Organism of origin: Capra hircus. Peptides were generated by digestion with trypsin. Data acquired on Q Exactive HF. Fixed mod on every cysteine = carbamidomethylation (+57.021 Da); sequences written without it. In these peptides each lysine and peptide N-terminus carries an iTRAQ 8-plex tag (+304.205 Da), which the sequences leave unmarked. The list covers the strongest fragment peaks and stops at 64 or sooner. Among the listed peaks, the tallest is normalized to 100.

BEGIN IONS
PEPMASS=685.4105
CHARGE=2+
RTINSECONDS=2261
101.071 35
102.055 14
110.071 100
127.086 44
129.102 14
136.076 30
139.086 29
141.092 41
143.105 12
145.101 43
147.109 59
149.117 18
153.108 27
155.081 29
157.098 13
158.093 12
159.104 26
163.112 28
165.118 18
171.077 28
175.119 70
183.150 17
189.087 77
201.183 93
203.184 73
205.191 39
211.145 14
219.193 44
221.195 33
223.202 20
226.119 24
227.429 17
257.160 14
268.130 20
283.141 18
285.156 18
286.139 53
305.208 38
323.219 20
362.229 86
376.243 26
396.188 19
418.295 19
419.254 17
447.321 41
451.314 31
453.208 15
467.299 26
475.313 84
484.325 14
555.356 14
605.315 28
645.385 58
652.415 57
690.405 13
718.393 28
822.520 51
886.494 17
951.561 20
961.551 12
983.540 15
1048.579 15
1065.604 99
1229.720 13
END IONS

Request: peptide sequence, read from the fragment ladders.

The neutral mass is 1368.806 Da for the 2+ precursor at m/z 685.4105.

y ions in order from the C-terminus, measured from water plus a proton (19.018):
y1 175.119: +156.101 = R
y? 484.325: +309.206 = a gap that this step does not resolve
y? 555.356: +71.031 = A
y? 652.415: +97.059 = P
y? 822.520: +170.105 = a gap that fits A + V, or G + L/I (order open)
y? 951.561: +129.041 = E
Whole peptide (MH+) minus the last y ion: 418.25 = N with the terminal +304.21

The b-ion series, read from the N-terminus, with a start of 1.007 (one proton):
b1 419.254: +418.247 = N with the terminal +304.21
b? 605.315: +186.061 = a gap that fits W, or A + D, or E + G (order open)
b? 718.393: +113.078 = L/I
b? 886.494: +168.101 = a gap that fits A + P (order open)
b? 983.540: +97.046 = P
Beyond the last b ion, up to the whole peptide (MH+, less water): 368.26 = a gap that this step does not resolve

Given the precursor mass, the b ion at 605.315 and the y ion at 822.520 break bonds that are 57.01 apart: G
Given the precursor mass, the b ion at 983.540 and the y ion at 175.119 break bonds that are 212.16 apart: a gap that fits L/I + V (order open)

Together the steps give NEGLPAP{212.16}R, with each open stretch written as its mass. L = Leu or Ile.

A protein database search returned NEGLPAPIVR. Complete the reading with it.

212.16: IV, 212.152 by calculation
Calculated mass 1368.803 Da; observed 1368.806 Da.

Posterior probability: 99%
Fragment assignments:
102.055	E immonium
158.093	y(1)-17
175.119	y(1)
257.160	y(2)-17
419.254	b(1)
467.299	y(4)-17
484.325	y(4)
555.356	y(5)
605.315	b(3)
652.415	y(6)
690.405	a(4)
718.393	b(4)
822.520	y(8)
886.494	b(6)
951.561	y(9)
983.540	b(7)